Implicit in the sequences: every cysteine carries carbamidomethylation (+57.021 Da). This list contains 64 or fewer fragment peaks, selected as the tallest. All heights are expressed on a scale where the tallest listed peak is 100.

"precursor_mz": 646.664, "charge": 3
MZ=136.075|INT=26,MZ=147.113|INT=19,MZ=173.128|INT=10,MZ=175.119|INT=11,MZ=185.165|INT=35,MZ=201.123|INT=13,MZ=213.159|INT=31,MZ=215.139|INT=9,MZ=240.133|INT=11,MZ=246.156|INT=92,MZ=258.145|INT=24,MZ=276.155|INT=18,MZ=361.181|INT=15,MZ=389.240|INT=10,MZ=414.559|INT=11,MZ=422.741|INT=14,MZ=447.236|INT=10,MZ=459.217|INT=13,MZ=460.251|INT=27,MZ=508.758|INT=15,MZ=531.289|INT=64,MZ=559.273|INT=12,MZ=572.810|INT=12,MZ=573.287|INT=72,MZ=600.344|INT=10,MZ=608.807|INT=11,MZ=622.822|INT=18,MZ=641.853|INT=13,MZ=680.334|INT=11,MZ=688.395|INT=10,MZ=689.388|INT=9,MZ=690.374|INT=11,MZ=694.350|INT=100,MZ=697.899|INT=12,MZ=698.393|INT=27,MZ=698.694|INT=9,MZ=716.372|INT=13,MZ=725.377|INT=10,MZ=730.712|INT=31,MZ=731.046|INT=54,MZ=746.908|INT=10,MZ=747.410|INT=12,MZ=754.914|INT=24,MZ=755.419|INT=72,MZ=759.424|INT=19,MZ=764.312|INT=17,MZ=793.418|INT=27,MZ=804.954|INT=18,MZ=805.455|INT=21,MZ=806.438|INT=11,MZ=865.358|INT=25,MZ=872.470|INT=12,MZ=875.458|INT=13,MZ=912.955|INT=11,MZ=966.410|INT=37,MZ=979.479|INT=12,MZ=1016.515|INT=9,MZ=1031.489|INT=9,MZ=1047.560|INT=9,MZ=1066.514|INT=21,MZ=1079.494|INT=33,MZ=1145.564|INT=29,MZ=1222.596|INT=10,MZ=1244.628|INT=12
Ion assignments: y(1) +R at 175.119, y(2) +A at 246.156, y(3) +D at 361.181, y(4) +V at 460.251, y(5) +A at 531.289, y(6) +Y at 694.350, y(7) +V at 793.418, y(9) +GE at 979.479, y(10) +S at 1066.514, y(12) +GV at 1222.596, y(13)^2 +H at 680.334, y(17)^2 at 912.955, b(2) +LS at 201.123, b(6) at 716.372, b(8) +GV at 872.470, b(10) +SG at 1016.515, b(10)^2 at 508.758, b(11) +E at 1145.564, b(11)^2 at 573.287, b(12) +V at 1244.628, b(12)^2 at 622.822, a(2) at 173.128, imm(Y) at 136.075
Leading candidate: LSQLHHGVSGEVYAVDAR
ID confidence: 99%
Lower-ranked matches: n/a
Modifications: none
Calculated monoisotopic mass: 1936.9755 Da
Intensity explained: 45%
Cleavages seen: 14 of 17
Observed mass: 1936.970 Da
Order taken from the database: Q3-H5, G7-V8

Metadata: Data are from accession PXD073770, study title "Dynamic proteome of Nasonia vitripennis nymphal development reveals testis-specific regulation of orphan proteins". The biological source of the sample is Nasonia vitripennis. enzyme=trypsin. Data acquired on Q Exactive HF.